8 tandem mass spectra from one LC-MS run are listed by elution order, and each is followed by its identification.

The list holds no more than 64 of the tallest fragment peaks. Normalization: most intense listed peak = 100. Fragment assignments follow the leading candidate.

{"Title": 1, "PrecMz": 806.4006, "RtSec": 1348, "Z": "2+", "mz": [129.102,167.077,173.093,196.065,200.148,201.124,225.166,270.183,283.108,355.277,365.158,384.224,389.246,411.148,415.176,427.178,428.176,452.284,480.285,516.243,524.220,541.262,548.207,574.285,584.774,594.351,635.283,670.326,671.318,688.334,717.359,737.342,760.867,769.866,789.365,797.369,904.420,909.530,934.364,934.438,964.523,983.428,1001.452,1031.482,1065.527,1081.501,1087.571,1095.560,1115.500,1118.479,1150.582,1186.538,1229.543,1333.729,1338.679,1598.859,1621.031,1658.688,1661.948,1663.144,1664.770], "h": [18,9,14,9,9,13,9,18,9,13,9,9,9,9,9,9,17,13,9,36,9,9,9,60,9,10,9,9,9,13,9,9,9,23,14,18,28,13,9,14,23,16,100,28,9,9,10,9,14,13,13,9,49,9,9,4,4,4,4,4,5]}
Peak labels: 574.285 = y5, 688.334 = y6, 1001.452 = y9, 1115.500 = y10, 1229.543 = y11, 270.183 = b3, 129.102 = y1-18, 670.326 = y6-18, 480.285 = b5-17, 384.224 = internal GVIN, 428.176 = internal NPSE
First choice: LGVINNPSENPSNEK
Estimated probability: 90%
Cleavages seen: 6 of 14; Residues the ladder does not order: L1-V3, P7-E9, P11-K15

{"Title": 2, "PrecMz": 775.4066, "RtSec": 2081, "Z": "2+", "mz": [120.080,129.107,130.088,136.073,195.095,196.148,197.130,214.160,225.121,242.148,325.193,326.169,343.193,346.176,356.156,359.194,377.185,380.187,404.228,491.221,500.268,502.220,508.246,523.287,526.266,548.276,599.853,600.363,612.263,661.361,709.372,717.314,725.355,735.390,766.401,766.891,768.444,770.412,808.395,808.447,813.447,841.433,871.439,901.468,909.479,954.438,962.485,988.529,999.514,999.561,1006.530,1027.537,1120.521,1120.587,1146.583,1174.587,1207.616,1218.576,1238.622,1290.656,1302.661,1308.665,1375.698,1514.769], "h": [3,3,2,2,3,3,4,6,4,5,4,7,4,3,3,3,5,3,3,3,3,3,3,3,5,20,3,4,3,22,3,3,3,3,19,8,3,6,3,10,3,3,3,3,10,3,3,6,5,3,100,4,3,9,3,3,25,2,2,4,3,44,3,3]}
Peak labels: 404.228 = y4, 548.276 = y6, 661.361 = y7, 808.447 = y8, 909.479 = y9, 1006.530 = y10, 1120.587 = y11, 1207.616 = y12, 1308.665 = y13, 242.148 = b2, 343.193 = b3, 1146.583 = b11, 1375.698 = b14, 988.529 = y10-18, 1290.656 = y13-18, 225.121 = b2-17, 325.193 = b3-18, 326.169 = b3-17, 526.266 = b5-18, 725.355 = b7-17, 871.439 = b8-18, 766.401 = p-18^2, 766.891 = p-17^2, 346.176 = internal PTF, 120.080 = immonium F
First choice: QLTSNPTFISGGATR
Estimated probability: 99%
Cleavages seen: 10 of 14; Residues the ladder does not order: Q1-L2, S10-G11, G12-T14

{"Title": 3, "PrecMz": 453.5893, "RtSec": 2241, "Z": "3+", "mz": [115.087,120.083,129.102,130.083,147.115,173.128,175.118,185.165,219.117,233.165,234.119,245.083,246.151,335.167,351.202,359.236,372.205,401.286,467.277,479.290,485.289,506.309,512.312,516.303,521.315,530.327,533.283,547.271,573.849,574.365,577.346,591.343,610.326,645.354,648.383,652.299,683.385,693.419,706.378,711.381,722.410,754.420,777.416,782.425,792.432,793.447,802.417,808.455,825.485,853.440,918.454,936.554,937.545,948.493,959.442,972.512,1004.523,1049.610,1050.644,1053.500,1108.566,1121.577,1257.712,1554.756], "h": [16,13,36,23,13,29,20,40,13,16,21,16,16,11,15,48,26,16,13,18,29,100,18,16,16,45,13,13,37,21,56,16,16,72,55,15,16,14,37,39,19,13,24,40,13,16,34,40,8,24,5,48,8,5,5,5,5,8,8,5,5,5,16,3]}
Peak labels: 175.118 = y1, 246.151 = y2, 359.236 = y3, 506.309 = y4, 577.346 = y5, 648.383 = y6, 777.416 = y7, 1257.712 = y11, 372.205 = b3, 485.289 = b4, 711.381 = b6, 782.425 = b7, 853.440 = b8, 467.277 = b4-18, 683.385 = a6, 754.420 = a7, 120.083 = immonium F
First choice: TNRLPEAAFLAR
Estimated probability: 99%
Cleavages seen: 10 of 11; Residues the ladder does not order: N2-R3

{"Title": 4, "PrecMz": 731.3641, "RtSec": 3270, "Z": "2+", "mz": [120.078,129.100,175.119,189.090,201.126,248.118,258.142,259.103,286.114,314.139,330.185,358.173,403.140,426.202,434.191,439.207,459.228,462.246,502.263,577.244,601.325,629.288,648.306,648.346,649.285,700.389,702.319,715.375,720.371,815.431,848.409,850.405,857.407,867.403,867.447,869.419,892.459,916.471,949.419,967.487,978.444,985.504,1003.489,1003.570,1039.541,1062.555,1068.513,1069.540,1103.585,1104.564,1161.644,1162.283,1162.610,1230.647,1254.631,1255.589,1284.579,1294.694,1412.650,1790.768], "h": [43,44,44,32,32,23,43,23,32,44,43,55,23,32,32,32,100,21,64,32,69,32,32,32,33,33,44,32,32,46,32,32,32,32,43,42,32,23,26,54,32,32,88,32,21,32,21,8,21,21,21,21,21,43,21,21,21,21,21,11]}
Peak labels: 502.263 = y5, 601.325 = y6, 700.389 = y7, 815.431 = y8, 916.471 = y9, 1003.489 = y10, 1104.564 = y11, 259.103 = b2, 358.173 = b3, 459.228 = b4, 129.100 = y1-18, 985.504 = y10-18, 629.288 = b6-18, 330.185 = a3, 120.078 = immonium F
First choice: (pyro)-QFVTSTDVVSGNPK
Estimated probability: 99%
Cleavages seen: 8 of 13; Residues the ladder does not order: Q1-F2, S10-K14

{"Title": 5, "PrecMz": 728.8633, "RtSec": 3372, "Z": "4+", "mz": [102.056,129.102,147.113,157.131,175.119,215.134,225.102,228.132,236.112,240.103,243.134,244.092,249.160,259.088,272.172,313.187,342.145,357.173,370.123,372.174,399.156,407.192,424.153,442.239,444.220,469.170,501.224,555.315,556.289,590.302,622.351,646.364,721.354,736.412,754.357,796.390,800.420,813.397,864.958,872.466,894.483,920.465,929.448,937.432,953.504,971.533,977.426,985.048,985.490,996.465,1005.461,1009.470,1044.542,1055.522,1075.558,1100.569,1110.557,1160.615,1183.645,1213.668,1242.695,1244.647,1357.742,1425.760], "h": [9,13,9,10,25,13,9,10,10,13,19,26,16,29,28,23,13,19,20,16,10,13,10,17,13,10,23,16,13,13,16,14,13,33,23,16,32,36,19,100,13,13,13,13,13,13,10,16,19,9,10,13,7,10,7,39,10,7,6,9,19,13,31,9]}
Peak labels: 175.119 = y1, 622.351 = y10^2, 1357.742 = y11, 736.412 = y12^2, 800.420 = y13^2, 864.958 = y14^2, 313.187 = b3, 555.315 = b5, 813.397 = b7, 1055.522 = b9, 920.465 = y15-18^2, 985.490 = y16-17^2, 157.131 = a2, 372.174 = internal LEE, 102.056 = immonium E
First choice: IAQLEEELEEEQNNTELVNDRLKR
Estimated probability: 90%
Cleavages seen: 10 of 23; Residues the ladder does not order: I1-Q3, L4-E5, L8-E9, T15-K23

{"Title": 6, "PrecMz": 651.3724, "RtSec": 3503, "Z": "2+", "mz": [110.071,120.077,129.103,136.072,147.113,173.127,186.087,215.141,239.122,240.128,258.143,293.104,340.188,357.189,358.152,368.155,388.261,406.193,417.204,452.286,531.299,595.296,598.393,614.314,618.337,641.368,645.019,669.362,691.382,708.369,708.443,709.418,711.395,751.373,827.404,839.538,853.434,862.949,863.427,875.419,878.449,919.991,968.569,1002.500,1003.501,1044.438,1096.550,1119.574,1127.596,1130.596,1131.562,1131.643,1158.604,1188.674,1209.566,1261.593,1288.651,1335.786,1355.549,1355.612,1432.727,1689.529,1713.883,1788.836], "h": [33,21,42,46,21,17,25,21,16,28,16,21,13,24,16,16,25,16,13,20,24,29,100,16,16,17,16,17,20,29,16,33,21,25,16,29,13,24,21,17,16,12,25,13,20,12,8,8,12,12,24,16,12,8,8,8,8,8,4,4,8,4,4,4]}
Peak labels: 147.113 = y1, 388.261 = y3, 598.393 = y5, 839.538 = y7, 1131.643 = y9, 1188.674 = y10, 129.103 = y1-18, 258.143 = y2-17, 452.286 = internal LQPL
First choice: LGYELQPLLQK
Estimated probability: 99%
Cleavages seen: 6 of 10; Residues the ladder does not order: Y3-E4, L5-Q6, P7-L8, L9-Q10

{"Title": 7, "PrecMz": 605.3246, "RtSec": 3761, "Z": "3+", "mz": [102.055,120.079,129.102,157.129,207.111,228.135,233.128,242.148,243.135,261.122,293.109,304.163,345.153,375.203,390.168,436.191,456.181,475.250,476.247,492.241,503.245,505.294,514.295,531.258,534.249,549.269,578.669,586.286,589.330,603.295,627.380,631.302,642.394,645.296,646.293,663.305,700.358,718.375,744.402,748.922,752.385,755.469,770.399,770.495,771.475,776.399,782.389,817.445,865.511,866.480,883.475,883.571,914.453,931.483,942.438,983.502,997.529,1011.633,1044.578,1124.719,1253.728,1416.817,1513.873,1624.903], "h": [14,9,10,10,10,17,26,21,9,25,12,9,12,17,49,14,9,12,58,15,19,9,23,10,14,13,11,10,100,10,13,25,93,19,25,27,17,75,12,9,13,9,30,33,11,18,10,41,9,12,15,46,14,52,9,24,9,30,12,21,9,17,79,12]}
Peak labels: 304.163 = y2, 375.203 = y3, 476.247 = y4, 589.330 = y5, 718.375 = y6, 817.445 = y7, 931.483 = y8, 1044.578 = y9, 770.399 = b7, 883.475 = b8, 997.529 = b9, 700.358 = y6-18, 914.453 = y8-17, 752.385 = b7-18, 102.055 = immonium E
First choice: ALLQTDQINVELTAER
Estimated probability: 99%
Cleavages seen: 8 of 15; Residues the ladder does not order: A1-Q7, E15-R16

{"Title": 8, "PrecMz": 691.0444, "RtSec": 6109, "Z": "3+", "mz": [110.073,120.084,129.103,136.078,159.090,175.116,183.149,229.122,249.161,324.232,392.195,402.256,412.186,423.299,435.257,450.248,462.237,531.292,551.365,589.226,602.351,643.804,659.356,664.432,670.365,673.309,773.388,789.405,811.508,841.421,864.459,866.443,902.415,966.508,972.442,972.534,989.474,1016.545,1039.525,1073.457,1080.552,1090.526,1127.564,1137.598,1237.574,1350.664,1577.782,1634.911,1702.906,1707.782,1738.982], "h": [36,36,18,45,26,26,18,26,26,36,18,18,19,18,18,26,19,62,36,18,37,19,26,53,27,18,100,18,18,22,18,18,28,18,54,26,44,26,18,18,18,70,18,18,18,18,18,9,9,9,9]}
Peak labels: 175.116 = y1, 531.292 = y4, 659.356 = y5, 773.388 = y6, 902.415 = y7, 989.474 = y8, 1090.526 = y9, 1237.574 = y10, 1350.664 = y11, 1577.782 = y13, 789.405 = y13^2, 972.442 = y8-17, 423.299 = internal PLLV, 120.084 = immonium F
First choice: GIPLLVQLFTSENQEVQR
Estimated probability: 99%
Cleavages seen: 10 of 17; Residues the ladder does not order: G1-L5, V6-Q7, E15-Q17

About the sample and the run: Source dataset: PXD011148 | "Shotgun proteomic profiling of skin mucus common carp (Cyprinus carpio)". The sample is from Cyprinus carpio. The digesting enzyme was trypsin. Spectra were acquired on TripleTOF 5600.